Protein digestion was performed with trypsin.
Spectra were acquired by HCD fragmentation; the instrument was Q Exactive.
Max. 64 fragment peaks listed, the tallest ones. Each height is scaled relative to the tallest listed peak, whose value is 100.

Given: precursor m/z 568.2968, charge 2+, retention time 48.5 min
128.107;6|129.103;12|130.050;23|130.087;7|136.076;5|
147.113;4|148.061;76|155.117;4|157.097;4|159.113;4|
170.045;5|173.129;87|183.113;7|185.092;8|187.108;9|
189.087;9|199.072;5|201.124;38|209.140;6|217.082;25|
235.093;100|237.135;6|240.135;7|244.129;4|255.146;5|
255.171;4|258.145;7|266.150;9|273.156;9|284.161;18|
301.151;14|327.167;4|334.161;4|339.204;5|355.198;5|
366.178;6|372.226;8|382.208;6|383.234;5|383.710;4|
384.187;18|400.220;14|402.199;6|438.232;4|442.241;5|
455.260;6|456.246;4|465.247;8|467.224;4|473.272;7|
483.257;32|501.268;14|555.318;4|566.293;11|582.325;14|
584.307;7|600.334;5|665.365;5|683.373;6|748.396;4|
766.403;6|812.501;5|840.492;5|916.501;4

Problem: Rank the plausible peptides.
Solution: TVGSGVVTTVSE (confidence 99%)

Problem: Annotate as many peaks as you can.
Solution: {"148.061": "y1", "235.093": "y2", "334.161": "y3", "201.124": "b2", "258.145": "b3", "402.199": "b5", "501.268": "b6", "600.334": "b7", "130.050": "y1-H2O", "217.082": "y2-H2O", "183.113": "b2-H2O", "240.135": "b3-H2O", "327.167": "b4-H2O", "384.187": "b5-H2O", "483.257": "b6-H2O", "582.325": "b7-H2O", "683.373": "b8-H2O", "173.129": "a2", "473.272": "a6", "129.103": "internal VG-CO", "157.097": "internal VG", "159.113": "internal VS-CO", "187.108": "internal VS", "244.129": "internal VGS", "301.151": "internal VGSG"}